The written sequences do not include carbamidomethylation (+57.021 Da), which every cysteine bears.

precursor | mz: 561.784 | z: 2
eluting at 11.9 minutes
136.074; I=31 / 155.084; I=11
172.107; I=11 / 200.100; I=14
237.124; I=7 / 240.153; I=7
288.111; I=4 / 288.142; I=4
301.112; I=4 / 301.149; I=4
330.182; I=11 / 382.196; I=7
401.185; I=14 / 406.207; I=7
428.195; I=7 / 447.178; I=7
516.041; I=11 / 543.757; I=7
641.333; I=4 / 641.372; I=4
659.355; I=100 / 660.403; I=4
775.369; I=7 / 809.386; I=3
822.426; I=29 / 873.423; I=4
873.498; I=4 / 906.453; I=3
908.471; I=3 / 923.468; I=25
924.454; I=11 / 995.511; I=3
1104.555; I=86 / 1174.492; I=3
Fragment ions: 406.207 is y3 +QMK, 659.355 is y6 +PGV, 330.182 is y6²⁺, 822.426 is y7 +Y, 923.468 is y8 +T, 200.100 is b2 +QA, 301.149 is b3 +T, 906.453 is y8-NH3, 172.107 is a2, 136.074 is imm(Y)
Rank 1: QATYPGVQMK, probability 90%
Chemical formula: C49H79N13O15S; Monoisotopic mass: 1121.5539 Da; Cleavages seen: 4 of 9; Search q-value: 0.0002; Measured neutral mass: 1121.553 Da

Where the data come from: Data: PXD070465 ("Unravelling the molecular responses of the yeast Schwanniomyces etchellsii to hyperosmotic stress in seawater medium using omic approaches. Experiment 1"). The protease here was trypsin. For these measurements the instrument was TripleTOF 6600+.